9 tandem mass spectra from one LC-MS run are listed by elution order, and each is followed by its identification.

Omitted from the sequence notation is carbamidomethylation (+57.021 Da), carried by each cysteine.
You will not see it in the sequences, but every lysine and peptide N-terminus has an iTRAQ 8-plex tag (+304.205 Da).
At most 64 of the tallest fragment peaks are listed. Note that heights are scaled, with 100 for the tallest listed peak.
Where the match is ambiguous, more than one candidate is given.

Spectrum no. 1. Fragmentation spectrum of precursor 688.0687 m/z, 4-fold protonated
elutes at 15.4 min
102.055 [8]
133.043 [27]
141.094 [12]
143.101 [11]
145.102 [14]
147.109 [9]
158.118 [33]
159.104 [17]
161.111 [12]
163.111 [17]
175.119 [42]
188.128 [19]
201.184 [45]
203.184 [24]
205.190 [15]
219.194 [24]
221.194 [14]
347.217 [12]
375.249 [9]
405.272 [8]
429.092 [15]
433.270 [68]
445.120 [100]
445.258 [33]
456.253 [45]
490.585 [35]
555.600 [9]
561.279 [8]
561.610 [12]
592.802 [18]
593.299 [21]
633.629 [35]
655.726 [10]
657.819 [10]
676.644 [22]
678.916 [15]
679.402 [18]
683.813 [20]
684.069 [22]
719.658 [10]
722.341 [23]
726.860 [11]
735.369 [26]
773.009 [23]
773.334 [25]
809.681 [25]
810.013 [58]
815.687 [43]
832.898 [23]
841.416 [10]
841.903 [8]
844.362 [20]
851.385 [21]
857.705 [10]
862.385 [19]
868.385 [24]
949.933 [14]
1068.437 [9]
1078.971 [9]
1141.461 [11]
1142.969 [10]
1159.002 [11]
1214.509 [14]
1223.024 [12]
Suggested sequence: QCEEGCPDRESGEGCSKR 99%
Mods: only the fixed ones
Chemical formula: C93[13C]14H177N35[15N]2O41S3
Cleavages seen: 9 of 17
Observed mass: 2748.246 Da
Peak assignments: b1 (433.270); y5++ (456.253); y1 (175.119); y14+++ (633.629); y10+++ (490.585); C(cam) immonium (133.043); y10++ (735.369); y17+++ isotope (773.334); y17+++ (773.009); b3 (722.341); y12-NH3++ (832.898); y15+++ (676.644); prec-NH3++++ isotope (684.069); b4 (851.385); b2 (593.299); prec-NH3++++ (683.813); y8++ (592.802); y14++ (949.933); y12+++ isotope (561.610); y17++ (1159.002); y10-NH3++ (726.860); y16+++ (719.658); y12++ (841.416); b6 (1068.437); y16++ (1078.971); a1 (405.272); y12+++ (561.279); E immonium (102.055)

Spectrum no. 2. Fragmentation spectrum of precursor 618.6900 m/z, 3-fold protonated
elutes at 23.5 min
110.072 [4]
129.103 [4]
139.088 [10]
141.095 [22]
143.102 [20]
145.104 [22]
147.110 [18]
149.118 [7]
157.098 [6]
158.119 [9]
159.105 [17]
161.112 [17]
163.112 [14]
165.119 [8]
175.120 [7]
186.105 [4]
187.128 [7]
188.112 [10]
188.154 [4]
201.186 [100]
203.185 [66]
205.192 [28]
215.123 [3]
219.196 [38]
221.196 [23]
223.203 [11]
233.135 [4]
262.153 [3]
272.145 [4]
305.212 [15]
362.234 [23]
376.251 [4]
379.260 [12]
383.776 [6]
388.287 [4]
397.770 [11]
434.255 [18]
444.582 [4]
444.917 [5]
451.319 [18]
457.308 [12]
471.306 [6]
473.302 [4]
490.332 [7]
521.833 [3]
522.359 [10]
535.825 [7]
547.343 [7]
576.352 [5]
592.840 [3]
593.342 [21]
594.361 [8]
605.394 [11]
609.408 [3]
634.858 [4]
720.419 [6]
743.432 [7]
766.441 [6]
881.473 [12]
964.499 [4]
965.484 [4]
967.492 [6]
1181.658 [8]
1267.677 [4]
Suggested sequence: GKFEDM(+15.99)AK 90%
Mods: oxidation on M6
Chemical formula: C61[13C]21H136N19[15N]3O23S
Cleavages seen: 7 of 7
Observed mass: 1853.048 Da
Peak assignments: b1 (362.234); b5++ (593.342); y1 (451.319); intact tag (305.212); b2++ (397.770); y3-CH4SO (605.394); y2 (522.359); b4++ (535.825); y4-CH4SO (720.419); b3++ (471.306)

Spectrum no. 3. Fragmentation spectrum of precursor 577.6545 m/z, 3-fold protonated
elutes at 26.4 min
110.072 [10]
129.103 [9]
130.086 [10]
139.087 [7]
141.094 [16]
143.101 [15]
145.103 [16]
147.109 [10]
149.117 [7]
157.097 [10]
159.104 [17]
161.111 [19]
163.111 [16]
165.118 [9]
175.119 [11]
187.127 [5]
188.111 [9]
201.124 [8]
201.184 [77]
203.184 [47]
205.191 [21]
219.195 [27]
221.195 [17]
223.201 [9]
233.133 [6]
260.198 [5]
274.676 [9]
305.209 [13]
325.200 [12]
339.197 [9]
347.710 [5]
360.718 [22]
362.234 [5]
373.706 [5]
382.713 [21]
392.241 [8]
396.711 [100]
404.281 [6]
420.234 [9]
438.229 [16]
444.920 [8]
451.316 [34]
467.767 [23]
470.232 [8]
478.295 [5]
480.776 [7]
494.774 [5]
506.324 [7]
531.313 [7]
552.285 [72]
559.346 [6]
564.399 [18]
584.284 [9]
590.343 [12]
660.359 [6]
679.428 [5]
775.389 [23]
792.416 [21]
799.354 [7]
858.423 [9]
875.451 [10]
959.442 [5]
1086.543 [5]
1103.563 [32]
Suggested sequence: SREDM(+15.99)IDIK 99%
Mods: oxidation on M5
Chemical formula: C59[13C]14H127N19[15N]2O24S
Cleavages seen: 8 of 8
Observed mass: 1729.942 Da
Peak assignments: b4++ (396.711); y1 (451.316); b7-CH4SO (1103.563); b4-NH3 (775.389); b4 (792.416); y2 (564.399); intact tag (305.209); b5-CH4SO (875.451); b3++ (339.197); b2++ (274.676); b7++ (584.284); b5++ (470.232); b1 (392.241); b2-NH3 (531.313); b3-NH3 (660.359); y3 (679.428)

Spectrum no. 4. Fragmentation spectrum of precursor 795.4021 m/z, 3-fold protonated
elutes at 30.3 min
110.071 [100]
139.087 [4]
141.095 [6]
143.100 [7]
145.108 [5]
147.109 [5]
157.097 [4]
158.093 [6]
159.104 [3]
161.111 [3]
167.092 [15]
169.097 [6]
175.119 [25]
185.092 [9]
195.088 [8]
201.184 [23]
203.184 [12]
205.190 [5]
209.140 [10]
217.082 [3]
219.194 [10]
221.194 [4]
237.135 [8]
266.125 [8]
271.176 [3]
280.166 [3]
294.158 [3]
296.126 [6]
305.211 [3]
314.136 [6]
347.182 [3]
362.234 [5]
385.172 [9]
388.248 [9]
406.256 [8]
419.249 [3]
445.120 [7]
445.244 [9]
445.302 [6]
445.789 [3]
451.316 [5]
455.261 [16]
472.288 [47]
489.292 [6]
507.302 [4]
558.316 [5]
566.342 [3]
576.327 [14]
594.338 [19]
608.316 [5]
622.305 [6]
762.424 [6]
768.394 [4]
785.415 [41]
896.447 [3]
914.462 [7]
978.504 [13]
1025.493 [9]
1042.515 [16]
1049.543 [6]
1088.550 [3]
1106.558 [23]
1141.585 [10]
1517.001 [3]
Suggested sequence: TTSPATDAGHVQEPSEPSLR 99%
Mods: only the fixed ones
Chemical formula: C93[13C]7H162N29[15N]O37
Cleavages seen: 13 of 19
Observed mass: 2383.184 Da
Peak assignments: H immonium (110.071); y4 (472.288); y7 (785.415); y1 (175.119); b9 (1106.558); b3 (594.338); y9 (1042.515); y4-NH3 (455.261); int(GH-CO) (167.092); b3-H2O (576.327); b7 (978.504); y10 (1141.585); int(HV-CO) (209.140); int(SP) (185.092); y9-NH3 (1025.493); int(PATD) (385.172); b1 (406.256); int(HV) (237.135); int(GH) (195.088); int(AGH) (266.125); y8 (914.462); y1-NH3 (158.093); b10++ (622.305); b2-H2O (489.292); b5 (762.424); int(EPS-H2O) (296.126); int(PA) (169.097); int(EPS) (314.136); b8 (1049.543); int(SP-CO) (157.097); b2 (507.302); y7-NH3 (768.394); y2-NH3 (271.176); int(GHV) (294.158); b9-H2O (1088.550); a3 (566.342); y8-H2O (896.447); intact tag (305.211); int(TD) (217.082)

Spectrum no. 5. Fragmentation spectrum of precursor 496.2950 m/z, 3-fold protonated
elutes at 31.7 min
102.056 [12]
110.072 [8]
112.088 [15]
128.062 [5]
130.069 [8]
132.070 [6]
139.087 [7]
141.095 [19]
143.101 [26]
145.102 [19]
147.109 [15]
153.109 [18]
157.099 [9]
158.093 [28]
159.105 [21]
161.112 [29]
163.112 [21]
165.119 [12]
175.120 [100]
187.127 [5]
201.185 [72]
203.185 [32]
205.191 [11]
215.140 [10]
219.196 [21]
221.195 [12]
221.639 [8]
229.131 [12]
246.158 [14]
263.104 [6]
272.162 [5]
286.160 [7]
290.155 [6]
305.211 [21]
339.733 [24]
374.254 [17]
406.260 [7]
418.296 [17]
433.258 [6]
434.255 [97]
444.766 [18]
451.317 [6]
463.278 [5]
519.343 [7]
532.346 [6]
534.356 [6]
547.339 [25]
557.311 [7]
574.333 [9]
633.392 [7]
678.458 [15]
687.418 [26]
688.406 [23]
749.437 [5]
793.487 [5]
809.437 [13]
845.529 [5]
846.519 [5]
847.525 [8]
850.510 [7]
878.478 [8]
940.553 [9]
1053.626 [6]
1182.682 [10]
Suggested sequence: EIFDKAR 99%
Mods: only the fixed ones
Chemical formula: C53[13C]14H111N17[15N]2O18
Cleavages seen: 6 of 6
Observed mass: 1485.863 Da
Peak assignments: y1 (175.120); b1 (434.255); y1-NH3 (158.093); b2 (547.339); y3++ (339.733); intact tag (305.211); y3 (678.458); R-NH3 immonium (112.088); y2 (246.158); b4 (809.437); y2-NH3 (229.131); E immonium (102.056); y5 (940.553); a2 (519.343); a1 (406.260); y6 (1053.626); y4 (793.487)

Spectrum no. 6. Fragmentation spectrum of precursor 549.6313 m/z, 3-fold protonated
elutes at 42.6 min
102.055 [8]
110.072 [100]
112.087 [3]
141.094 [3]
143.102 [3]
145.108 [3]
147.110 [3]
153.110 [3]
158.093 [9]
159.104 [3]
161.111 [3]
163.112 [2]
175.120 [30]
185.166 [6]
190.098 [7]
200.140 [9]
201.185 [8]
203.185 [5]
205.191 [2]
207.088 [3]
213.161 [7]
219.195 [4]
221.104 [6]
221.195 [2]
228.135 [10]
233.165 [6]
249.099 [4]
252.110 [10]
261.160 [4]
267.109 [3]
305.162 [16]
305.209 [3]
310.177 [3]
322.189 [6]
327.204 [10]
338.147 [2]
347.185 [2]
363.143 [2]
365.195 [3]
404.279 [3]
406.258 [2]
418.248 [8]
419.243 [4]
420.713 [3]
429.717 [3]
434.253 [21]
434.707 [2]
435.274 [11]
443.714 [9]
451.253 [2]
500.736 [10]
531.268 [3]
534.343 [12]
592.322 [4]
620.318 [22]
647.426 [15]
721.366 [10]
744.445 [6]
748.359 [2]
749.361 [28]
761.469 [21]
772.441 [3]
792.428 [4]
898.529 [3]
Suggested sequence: EDAEHNLVLFR 99%
Mods: only the fixed ones
Chemical formula: C66[13C]7H115N20[15N]O22
Cleavages seen: 9 of 10
Observed mass: 1645.872 Da
Peak assignments: H immonium (110.072); y1 (175.120); b4 (749.361); b3 (620.318); y6 (761.469); b1 (434.253); y2-NH3 (305.162); y5 (647.426); y4 (534.343); y3 (435.274); int(NLV) (327.204); int(HN) (252.110); a4 (721.366); int(NL) (228.135); b6++ (500.736); b5++ (443.714); y1-NH3 (158.093); int(NL-CO) (200.140); E immonium (102.055); y3-NH3 (418.248); int(LV) (213.161); y6-NH3 (744.445); int(LF-CO) (233.165); y2 (322.189); int(LV-CO) (185.166); int(EH-H2O) (249.099); a3 (592.322); int(LF) (261.160); int(EH) (267.109); y7 (898.529); b2-H2O (531.268); R-NH3 immonium (112.087); intact tag (305.209); int(HNL) (365.195); a1 (406.258); b5-H2O++ (434.707); int(AEH) (338.147)

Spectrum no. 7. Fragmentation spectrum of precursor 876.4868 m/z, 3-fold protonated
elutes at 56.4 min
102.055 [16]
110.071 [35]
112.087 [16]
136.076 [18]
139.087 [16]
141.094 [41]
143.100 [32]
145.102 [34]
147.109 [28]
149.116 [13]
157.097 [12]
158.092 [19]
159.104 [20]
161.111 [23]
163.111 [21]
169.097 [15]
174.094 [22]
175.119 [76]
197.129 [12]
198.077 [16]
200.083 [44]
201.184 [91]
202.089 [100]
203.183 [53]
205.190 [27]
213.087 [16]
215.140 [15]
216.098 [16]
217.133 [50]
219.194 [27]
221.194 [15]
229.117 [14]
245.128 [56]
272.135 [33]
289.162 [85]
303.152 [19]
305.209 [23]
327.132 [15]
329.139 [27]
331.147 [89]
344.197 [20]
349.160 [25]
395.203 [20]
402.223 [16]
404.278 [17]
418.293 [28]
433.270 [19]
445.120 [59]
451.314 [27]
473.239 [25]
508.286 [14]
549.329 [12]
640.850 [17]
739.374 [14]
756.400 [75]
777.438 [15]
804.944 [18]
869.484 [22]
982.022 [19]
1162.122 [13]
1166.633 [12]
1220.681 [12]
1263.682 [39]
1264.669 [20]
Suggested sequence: PFVELETNLPASRIPAGLENR 90%
Mods: only the fixed ones
Chemical formula: C110[13C]7H191N32[15N]O35
Cleavages seen: 8 of 20
Observed mass: 2626.439 Da
Peak assignments: y2 (289.162); y1 (175.119); y7 (756.400); y12-NH3 (1263.682); y2-NH3 (272.135); intact tag (305.209); y8 (869.484); y12-NH3 isotope (1264.669); y1-NH3 (158.092); y18-NH3++ (982.022); y15++ (804.944); y12++ (640.850); E immonium (102.055); R-NH3 immonium (112.087); b4 (777.438); y7-NH3 (739.374); b2 (549.329); y11-NH3 (1166.633)

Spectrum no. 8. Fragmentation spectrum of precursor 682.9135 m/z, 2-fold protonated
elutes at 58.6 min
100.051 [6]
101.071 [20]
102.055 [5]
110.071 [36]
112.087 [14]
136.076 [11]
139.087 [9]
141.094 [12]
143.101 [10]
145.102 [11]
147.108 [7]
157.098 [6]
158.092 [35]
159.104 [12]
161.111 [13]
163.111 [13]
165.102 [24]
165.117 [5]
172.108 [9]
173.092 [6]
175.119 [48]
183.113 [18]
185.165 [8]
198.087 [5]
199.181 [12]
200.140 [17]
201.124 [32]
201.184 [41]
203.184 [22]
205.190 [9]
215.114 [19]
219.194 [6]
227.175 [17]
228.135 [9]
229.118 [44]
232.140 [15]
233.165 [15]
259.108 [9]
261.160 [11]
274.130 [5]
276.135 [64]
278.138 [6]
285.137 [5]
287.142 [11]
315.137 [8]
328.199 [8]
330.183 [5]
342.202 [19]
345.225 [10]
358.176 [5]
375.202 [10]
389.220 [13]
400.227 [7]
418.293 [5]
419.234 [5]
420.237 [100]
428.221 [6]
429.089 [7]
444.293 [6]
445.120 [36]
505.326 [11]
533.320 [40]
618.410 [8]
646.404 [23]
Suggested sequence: DLLFQVLGR 99%
Mods: only the fixed ones
Chemical formula: C56[13C]7H105N16[15N]O16
Cleavages seen: 7 of 8
Observed mass: 1363.812 Da
Peak assignments: b1 (420.237); y1 (175.119); b2 (533.320); y1-NH3 (158.092); b3 (646.404); Q immonium (101.071); y2-NH3 (215.114); y2 (232.140); R-NH3 immonium (112.087); int(LFQ) (389.220); a2 (505.326); int(FQV) (375.202); y3 (345.225); y3-NH3 (328.199); a3 (618.410); y4 (444.293)

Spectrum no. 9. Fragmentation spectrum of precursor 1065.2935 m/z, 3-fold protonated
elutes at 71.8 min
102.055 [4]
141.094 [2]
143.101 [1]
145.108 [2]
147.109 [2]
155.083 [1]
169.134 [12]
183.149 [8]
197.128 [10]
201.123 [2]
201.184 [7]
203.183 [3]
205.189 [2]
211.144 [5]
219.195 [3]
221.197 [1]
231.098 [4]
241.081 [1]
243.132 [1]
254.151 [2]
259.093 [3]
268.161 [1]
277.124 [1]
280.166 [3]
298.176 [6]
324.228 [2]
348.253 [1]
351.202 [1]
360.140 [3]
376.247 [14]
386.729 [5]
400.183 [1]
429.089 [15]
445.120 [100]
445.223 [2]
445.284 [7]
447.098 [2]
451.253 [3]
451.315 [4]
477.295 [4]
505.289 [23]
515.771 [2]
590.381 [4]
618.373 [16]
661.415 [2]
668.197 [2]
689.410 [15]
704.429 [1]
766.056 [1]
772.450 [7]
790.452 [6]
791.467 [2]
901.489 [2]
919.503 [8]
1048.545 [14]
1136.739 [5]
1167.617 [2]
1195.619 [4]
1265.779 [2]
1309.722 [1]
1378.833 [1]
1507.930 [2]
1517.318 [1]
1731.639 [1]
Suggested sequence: AELATEEFLPVTPILEGFVILRK 99%
Mods: only the fixed ones
Chemical formula: C136[13C]14H245N33[15N]2O40
Cleavages seen: 10 of 22
Observed mass: 3192.859 Da
Peak assignments: b2 (505.289); b3 (618.373); b4 (689.410); b7 (1048.545); b1 (376.247); b6 (919.503); b5-H2O (772.450); b5 (790.452); int(PVT) (298.176); y7 (1136.739); E immonium (102.055); a3 (590.381); y1 (451.315); a2 (477.295); int(TEE) (360.140); int(PVT-H2O) (280.166); y8 (1265.779); int(PIL) (324.228); b6-H2O (901.489); b5 isotope (791.467); a4 (661.415); a1 (348.253)

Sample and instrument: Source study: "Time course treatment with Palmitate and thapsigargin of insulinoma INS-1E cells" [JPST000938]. Origin (species): Rattus rattus. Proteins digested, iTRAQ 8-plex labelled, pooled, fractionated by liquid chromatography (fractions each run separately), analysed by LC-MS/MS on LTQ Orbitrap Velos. The sample: material: INS-1E insulinoma cells; strain: INS-1E. Digestion was done with trypsin. Instrument: LTQ Orbitrap Velos; fragmentation: HCD.